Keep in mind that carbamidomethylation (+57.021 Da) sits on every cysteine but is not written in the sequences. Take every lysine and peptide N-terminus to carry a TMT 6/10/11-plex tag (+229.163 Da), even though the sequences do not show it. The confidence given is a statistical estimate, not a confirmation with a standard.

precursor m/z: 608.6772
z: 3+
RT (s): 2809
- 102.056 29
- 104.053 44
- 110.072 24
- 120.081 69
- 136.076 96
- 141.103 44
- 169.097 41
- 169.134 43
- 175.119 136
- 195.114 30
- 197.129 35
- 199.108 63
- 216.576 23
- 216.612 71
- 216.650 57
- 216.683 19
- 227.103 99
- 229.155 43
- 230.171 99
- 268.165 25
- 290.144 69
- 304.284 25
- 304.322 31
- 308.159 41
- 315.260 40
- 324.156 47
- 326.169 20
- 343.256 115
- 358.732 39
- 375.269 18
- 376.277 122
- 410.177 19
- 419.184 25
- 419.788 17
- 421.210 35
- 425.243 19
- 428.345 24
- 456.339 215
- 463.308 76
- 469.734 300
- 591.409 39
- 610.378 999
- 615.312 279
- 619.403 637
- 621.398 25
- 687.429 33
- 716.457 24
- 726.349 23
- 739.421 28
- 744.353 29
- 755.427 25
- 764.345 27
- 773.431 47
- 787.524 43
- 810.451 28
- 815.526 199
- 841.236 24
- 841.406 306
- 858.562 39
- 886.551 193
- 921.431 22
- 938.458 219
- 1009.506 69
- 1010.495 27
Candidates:
1) LLYPVAPPEPVEDR 0.99
Modifications: only the fixed ones | Matched intensity: 66% | Backbone bonds with an ion: 12 of 13 | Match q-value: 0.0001 | From protein: Ras GTPase-activating protein 1 (Rasa1, P50904) | Species: Rattus norvegicus | Neutral mass: 1823.010 Da | Order not fixed by the main ion series: P10-V11
Identified fragments: 102.056 [imm E], 136.076 [imm Y], 141.103 [internal-AP-CO], 169.097 [internal-AP], 169.134 [internal-PV-CO], 175.119 [y(1)], 195.114 [internal-PP], 197.129 [internal-PV], 199.108 [internal-PE-CO], 227.103 [internal-PE], 230.171 [cleaved tag], 268.165 [internal-PVA], 290.144 [y(2)], 308.159 [y(5)^2], 315.260 [a(1)], 324.156 [internal-PPE], 326.169 [internal-EPV], 343.256 [b(1)], 419.184 [y(3)], 421.210 [y(7)^2], 428.345 [a(2)], 456.339 [b(2)], 469.734 [y(8)^2], 591.409 [a(3)], 615.312 [y(5)], 619.403 [b(3)], 716.457 [b(4)], 726.349 [y(6)-H2O], 744.353 [y(6)], 787.524 [a(5)], 815.526 [b(5)], 841.406 [y(7)], 858.562 [a(6)], 886.551 [b(6)], 921.431 [y(8)-NH3], 938.458 [y(8)], 1009.506 [y(9)]

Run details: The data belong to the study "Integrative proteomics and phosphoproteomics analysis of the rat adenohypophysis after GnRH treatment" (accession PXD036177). Sample organism: Rattus norvegicus. The proteins were cleaved with trypsin. Which instrument and fragmentation? Q Exactive HF and HCD.